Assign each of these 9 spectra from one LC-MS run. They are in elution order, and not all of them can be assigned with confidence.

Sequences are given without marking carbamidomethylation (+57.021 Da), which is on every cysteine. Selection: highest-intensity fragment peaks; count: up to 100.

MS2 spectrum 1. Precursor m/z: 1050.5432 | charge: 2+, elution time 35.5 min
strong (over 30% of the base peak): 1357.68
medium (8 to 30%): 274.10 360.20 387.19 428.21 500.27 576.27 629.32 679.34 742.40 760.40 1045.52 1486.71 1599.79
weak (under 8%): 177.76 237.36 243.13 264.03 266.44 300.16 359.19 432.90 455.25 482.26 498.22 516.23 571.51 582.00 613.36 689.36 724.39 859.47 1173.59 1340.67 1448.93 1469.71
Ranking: {"ILSGELEPSQGEVAITDGQR via the M+1 peak": "very high, 99%"}
Ions assigned: y3 (360.20); y5 (576.27); y6 (689.36); y7 (760.40); y8 (859.47); y10 (1045.52); y11 (1173.59); y13 (1357.68); y13++ (679.34); y14 (1486.71); y15 (1599.79); b5 (500.27); b6 (613.36); b7 (742.40); y14-NH3 (1469.71); b5-H2O (482.26); b7-H2O (724.39); EL internal (243.13); SGE internal (274.10); LSGE internal (387.19)

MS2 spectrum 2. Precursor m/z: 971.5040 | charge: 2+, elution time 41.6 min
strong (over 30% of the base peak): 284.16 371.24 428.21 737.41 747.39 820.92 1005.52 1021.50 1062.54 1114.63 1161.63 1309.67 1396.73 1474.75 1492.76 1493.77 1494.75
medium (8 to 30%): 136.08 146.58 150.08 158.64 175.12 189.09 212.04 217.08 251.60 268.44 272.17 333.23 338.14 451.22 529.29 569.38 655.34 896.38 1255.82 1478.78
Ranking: {"STIFPSFVGHTIAVHDGR via the M+1 peak": "high, 90%"}
Ions assigned: y1 (175.12); y9 (1005.52); y10 (1062.54); y11 (1161.63); y14 (1492.76); b2 (189.09); y14-H2O (1474.75); b3-H2O (284.16); y14 isotope (1493.77)

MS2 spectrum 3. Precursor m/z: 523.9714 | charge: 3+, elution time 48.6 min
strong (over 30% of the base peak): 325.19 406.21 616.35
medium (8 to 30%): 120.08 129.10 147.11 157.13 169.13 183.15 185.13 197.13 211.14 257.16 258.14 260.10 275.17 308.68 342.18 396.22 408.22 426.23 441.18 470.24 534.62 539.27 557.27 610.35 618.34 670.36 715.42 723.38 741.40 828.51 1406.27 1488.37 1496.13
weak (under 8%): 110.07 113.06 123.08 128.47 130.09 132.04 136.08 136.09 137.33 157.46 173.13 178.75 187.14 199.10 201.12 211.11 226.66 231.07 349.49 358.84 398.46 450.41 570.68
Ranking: {"IAPVQTMIVPIMQK via the M+1 peak": "very high, 99%"}
Ions assigned: y1 (147.11); y2 (275.17); y3 (406.21); y5 (616.35); y5++ (308.68); y6 (715.42); y7 (828.51); b2 (185.13); b6 (610.35); b7 (741.40); y1-H2O (129.10); y1-NH3 (130.09); y2-H2O (257.16); y2-NH3 (258.14); b7-H2O (723.38); a2 (157.13); PV-CO internal (169.13); PI-CO internal (183.15); PV internal (197.13); PI internal (211.14); MQ internal (260.10); PVQ internal (325.19); PIM internal (342.18); APVQ internal (396.22); PVQT internal (426.23); PIMQ internal (470.24); PVQTM internal (557.27)

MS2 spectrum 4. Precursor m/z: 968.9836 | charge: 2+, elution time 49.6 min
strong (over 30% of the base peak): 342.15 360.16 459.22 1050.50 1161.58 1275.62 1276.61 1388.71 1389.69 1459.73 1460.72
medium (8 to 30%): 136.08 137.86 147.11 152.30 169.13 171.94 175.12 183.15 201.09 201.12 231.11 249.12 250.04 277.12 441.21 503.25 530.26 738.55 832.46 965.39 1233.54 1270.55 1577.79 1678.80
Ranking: {"EFTVAIN[+0.9840]DDVTNLSLER": "high, 85%", "something else": "very low, 15%"}
Ions assigned: y1 (175.12); y7 (832.46); y10 (1161.58); y11 (1276.61); y12 (1389.69); y13 (1460.72); b2 (277.12); b3-H2O (360.16); b4-H2O (459.22); b5-H2O (530.26); a2 (249.12); TV internal (201.12)

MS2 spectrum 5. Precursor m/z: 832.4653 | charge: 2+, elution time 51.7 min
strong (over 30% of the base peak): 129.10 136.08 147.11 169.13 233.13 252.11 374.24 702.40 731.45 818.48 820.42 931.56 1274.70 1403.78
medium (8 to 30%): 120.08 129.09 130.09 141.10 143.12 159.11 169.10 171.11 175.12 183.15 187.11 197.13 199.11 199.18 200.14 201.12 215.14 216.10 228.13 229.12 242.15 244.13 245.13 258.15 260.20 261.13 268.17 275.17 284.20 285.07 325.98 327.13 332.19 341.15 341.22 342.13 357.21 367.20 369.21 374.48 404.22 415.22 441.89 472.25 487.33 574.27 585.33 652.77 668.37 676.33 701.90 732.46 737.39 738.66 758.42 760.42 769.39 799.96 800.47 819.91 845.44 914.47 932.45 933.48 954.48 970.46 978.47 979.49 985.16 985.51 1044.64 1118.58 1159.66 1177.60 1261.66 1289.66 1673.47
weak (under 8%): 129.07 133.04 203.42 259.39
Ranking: {"M[+15.9949]IKDDLLSPFINLK via the M+1 peak": "very high, 99%"}
Ions assigned: y1 (147.11); y2 (260.20); y3 (374.24); y4 (487.33); y6 (731.45); y7 (818.48); y8 (931.56); y9 (1044.64); y10 (1159.66); y11 (1274.70); y12++ (701.90); b2 (261.13); b7 (845.44); b11 (1289.66); y1-H2O (129.10); y1-NH3 (130.09); y3-NH3 (357.21); y7-H2O (800.47); b2-CH4SO (197.13); b8-H2O (914.47); a2 (233.13); precursor-CH4SO++ (799.96); PFIN internal (472.25); immonium F (120.08); y12++ isotope (702.40)

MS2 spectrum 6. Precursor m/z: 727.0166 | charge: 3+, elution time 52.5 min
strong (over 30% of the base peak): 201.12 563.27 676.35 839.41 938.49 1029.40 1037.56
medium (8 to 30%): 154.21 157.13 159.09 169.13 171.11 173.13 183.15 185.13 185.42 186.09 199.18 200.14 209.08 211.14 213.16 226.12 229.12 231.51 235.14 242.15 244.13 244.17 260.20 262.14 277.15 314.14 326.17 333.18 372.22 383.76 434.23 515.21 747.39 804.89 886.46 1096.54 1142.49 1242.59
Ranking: {"M[+15.9949]NMTEYKDIVVYIETADK": "low, 55%", "MNM[+15.9949]TEYKDIVVYIETADK": "low, 40%"}
These differ only in where the modification sits.
Ions assigned for the leading candidate: y2 (262.14); y3 (333.18); y4 (434.23); y5 (563.27); y6 (676.35); y7 (839.41); y8 (938.49); y9 (1037.56); b8 (1029.40); b8++ (515.21); b9 (1142.49); y2-H2O (244.13); DI-CO internal (201.12); IV internal (213.16); DI internal (229.12); YI internal (277.15)

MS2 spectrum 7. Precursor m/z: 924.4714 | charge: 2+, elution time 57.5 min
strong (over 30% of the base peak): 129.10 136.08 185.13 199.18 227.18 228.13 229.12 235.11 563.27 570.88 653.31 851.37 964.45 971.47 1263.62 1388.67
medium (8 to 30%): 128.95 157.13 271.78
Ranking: {"ILEDLAEVLGGEVSCSR via the M+1 peak": "moderate, 80%", "something else": "very low, 20%"}
Ions assigned: y8 (851.37); y9 (964.45); y12 (1263.62); b2 (227.18); a2 (199.18); LGG internal (228.13)

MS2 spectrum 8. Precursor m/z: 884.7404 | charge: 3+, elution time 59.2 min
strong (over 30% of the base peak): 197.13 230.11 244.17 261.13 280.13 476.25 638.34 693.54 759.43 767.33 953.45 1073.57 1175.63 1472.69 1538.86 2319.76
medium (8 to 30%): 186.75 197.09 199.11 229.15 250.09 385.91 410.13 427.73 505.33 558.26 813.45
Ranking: {"LM[+15.9949]NTYQSVYSSTSGFIYDTPVFN via the M+2 peak": "low, 60%", "something else": "low, 40%"}
Ions assigned: y2 (280.13); y4 (476.25); b2 (261.13); b6 (767.33); b8 (953.45); b2-CH4SO (197.13)

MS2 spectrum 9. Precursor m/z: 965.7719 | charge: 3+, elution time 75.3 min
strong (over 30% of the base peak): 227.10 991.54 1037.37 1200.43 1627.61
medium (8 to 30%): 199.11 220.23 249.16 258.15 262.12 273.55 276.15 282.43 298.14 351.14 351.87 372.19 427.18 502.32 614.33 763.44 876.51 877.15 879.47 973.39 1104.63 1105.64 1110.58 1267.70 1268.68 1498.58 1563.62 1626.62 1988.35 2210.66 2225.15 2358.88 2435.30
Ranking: {"QYFESHMDYPEAEYIDLFNLIEK via the M+1 peak": "low, 60%", "Q[+0.9840]YFESHMDYPEAEYIDLFNLIEK": "very low, 30%"}
The extra dalton could be deamidation or an isotope peak.
Ions assigned for the leading candidate: y2 (276.15); y4 (502.32); y6 (763.44); y7 (876.51); y8 (991.54); y9 (1104.63); y10 (1267.70); b12 (1498.58); b13 (1627.61); y2-H2O (258.15); PEA internal (298.14); PEAE internal (427.18); y9 isotope (1105.64)

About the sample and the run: Organisms in this study: Anaerostipes caccae and Pseudoramibacter alactolyticus. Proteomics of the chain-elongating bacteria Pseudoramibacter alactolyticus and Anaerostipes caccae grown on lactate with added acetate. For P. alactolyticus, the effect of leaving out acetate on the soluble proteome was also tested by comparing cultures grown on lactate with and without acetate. Recorded for this sample: material: cells; time: mid-exponential phase. Protease for the digest: trypsin. Fragmentation by HCD; spectra measured on Q Exactive.